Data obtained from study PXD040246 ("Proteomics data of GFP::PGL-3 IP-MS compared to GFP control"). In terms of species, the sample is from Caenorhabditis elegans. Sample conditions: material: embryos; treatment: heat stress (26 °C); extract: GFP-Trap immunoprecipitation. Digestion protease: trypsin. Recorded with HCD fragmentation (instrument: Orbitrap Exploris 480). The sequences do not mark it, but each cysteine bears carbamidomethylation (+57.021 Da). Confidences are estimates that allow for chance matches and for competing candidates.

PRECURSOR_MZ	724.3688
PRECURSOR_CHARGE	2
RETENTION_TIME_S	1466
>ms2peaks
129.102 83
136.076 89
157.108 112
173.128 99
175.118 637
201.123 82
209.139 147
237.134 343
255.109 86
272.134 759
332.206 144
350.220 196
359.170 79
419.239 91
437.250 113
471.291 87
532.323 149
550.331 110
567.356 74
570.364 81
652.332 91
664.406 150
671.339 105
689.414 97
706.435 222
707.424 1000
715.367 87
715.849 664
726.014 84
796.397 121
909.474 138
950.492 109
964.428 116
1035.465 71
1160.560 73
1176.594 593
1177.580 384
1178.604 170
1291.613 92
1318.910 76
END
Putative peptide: RDPENAILYSNR
Est. probability: 99%
PTMs: none
Chemical formula: C61H98N20O21
Monoisotopic mass: 1446.7215 Da
Mass error: +1.0 ppm
Precursor neutral mass: 1446.723 Da
Stretches of unproven order: P3-E4, N5-I7, Y9-N11
Identified fragments:
272.134 b2
715.849 parent-NH3^2
175.118 y1
1176.594 y10
909.474 b8
796.397 b7
157.108 y1-H2O
950.492 y8
1291.613 y11
652.332 y5
136.076 imm. Y
715.367 parent-H2O^2
255.109 b2-NH3
359.170 y3-NH3